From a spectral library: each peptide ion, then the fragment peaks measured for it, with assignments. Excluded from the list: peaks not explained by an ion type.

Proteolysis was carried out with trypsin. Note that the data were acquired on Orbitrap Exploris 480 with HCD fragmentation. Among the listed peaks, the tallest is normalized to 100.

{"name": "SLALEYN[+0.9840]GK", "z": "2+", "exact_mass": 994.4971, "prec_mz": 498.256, "data": [[129.102,58.3,"y1-H2O"],[130.086,17.9,"y1-NH3"],[136.075,50.8,"Y immonium"],[147.112,25.9,"y1"],[157.133,19.7,"int(LA-CO)"],[173.128,100.0,"a2"],[185.128,17.1,"int(LA)"],[186.122,6.4,"y2-H2O"],[201.123,38.9,"b2"],[204.134,20.0,"y2"],[215.138,7.2,"int(LE-CO)"],[243.131,5.9,"int(LE)"],[272.160,9.3,"b3"],[314.171,11.7,"int(ALE)"],[319.159,13.5,"y3"],[482.221,13.3,"y4"],[593.252,5.3,"y5-H2O"],[611.262,10.5,"y5"],[724.346,10.5,"y6"],[795.385,26.1,"y7"]]}
How sure: high